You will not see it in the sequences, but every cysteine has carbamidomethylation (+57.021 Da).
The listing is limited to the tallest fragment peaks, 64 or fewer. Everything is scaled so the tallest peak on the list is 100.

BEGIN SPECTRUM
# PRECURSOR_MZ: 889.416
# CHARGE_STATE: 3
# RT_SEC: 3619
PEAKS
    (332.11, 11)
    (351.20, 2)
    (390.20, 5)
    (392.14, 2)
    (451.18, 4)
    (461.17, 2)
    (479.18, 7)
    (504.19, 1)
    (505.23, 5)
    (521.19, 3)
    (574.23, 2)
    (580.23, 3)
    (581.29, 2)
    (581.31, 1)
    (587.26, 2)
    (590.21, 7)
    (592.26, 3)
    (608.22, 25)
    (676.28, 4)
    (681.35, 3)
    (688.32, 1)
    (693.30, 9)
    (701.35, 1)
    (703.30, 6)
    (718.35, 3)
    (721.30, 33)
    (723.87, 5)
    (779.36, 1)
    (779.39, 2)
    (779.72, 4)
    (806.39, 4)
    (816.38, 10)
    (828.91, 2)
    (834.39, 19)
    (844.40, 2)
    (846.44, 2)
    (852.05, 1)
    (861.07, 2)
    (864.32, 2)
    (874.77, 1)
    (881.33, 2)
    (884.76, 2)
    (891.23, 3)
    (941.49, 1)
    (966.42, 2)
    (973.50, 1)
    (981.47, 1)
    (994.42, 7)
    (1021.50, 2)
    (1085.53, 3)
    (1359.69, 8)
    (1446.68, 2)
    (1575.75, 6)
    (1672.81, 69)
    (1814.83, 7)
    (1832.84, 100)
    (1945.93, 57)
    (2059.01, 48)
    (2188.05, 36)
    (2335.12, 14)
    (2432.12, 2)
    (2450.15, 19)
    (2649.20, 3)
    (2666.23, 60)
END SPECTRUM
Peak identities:
351.20 → y3 +FGK
581.29 → y5 +TE
718.35 → y6 +H
846.44 → y7 +K
1359.69 → y12
723.87 → y13++ +S
1575.75 → y14 +E
1672.81 → y15 +P
1832.84 → y16 +C
1945.93 → y17 +I
2059.01 → y18 +L
2188.05 → y19 +E
2335.12 → y20 +F
2450.15 → y21 +D
332.11 → b3 +SED
479.18 → b4 +F
608.22 → b5 +E
721.30 → b6 +L
834.39 → b7 +I
994.42 → b8 +C
779.39 → y14-H2O++
1814.83 → y16-H2O
1021.50 → y18-NH3++
1085.53 → y19-H2O++
2432.12 → y21-H2O
461.17 → b4-H2O
590.21 → b5-H2O
703.30 → b6-H2O
816.38 → b7-H2O
966.42 → b17-NH3++
451.18 → a4
580.23 → a5
693.30 → a6
806.39 → a7
2666.23 → p
392.14 → internal-EDF
505.23 → internal-DFEL
521.19 → internal-EDFE
Assignment: SEDFELICPESPDTTVKHTEFGK 99%
Formula: C116H176N28O42S
Calculated mass: 2665.2218 Da
Intensity explained: 92%
Backbone bonds with an ion: 14 of 22
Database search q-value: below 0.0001
Stretches of unproven order: S1-E2, P12-V16, T19-E20, F21-K23

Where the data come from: For digestion, trypsin was used. Measured on timsTOF Pro.